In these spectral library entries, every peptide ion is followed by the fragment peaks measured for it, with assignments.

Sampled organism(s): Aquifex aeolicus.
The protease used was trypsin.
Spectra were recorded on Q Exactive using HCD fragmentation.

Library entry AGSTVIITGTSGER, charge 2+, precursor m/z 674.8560
[159.09, 5], [171.08, 9], [173.13, 7] [internal TV-28], [175.12, 9] [y1], [190.05, 5], [195.08, 10], [198.09, 6] [b3-18], [199.11, 6]
[201.12, 7] [internal TV], [212.10, 7], [216.10, 9] [b3], [227.10, 7], [245.08, 5], [246.18, 5], [258.15, 4], [259.09, 4]
[270.14, 4], [281.13, 13], [287.17, 5], [297.16, 7], [299.14, 15] [b4-18], [302.10, 4], [315.17, 9], [324.12, 10]
[343.20, 7], [353.18, 8], [360.22, 18], [369.18, 5], [370.21, 5], [380.19, 13], [388.22, 9] [a5], [398.20, 25] [b5-18]
[411.20, 5], [412.18, 8], [416.22, 14] [b5], [429.21, 9], [449.25, 4], [493.24, 6], [501.30, 5] [a6], [510.27, 9]
[528.28, 10], [529.29, 8] [b6], [552.05, 5], [579.29, 9], [606.29, 32] [y6], [609.78, 5], [618.29, 12], [628.76, 5]
[642.83, 14], [658.28, 8], [707.33, 50] [y7], [716.37, 6], [745.41, 8], [809.37, 24], [820.42, 82] [y8], [822.41, 7]
[880.41, 24], [933.50, 100] [y9], [960.41, 6], [991.46, 8], [1009.46, 31], [1032.58, 19] [y10], [1120.50, 8], [1138.52, 19]
ID confidence: 99%

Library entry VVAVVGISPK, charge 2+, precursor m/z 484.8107
[159.08, 2], [171.11, 6] [internal VA], [171.15, 78] [a2], [175.12, 5], [183.11, 3] [internal IS-18], [186.09, 2], [197.13, 3], [199.14, 44] [b2]
[199.18, 15], [201.12, 5] [internal IS], [204.13, 3], [215.14, 4], [218.15, 5], [227.18, 4], [231.11, 5], [235.12, 4]
[235.14, 7], [243.13, 3], [244.17, 24] [y2], [249.12, 5], [251.10, 7], [258.11, 2], [258.15, 2] [internal GIS], [270.18, 28] [b3]
[279.10, 3], [299.17, 2], [327.20, 6] [internal AVVG], [331.20, 23] [y3], [333.17, 2], [339.20, 2], [341.25, 5] [a4], [357.21, 3] [internal VGIS]
[363.71, 4], [364.15, 2], [369.25, 6] [b4], [371.22, 4], [412.30, 2], [426.27, 3] [y4-18], [428.25, 3], [440.29, 4]
[446.26, 4], [452.25, 7], [499.30, 4], [501.30, 19] [y5], [527.32, 3], [545.33, 3], [563.28, 4], [581.29, 12]
[600.37, 38] [y6], [616.36, 9], [640.34, 2], [694.38, 8], [699.44, 22] [y7], [705.40, 3], [708.41, 2], [726.41, 2]
[727.40, 9], [741.42, 5], [744.42, 11], [752.47, 2] [y8-18], [770.48, 100] [y8], [843.37, 3], [857.50, 2], [869.54, 8] [y9]
ID confidence: 99%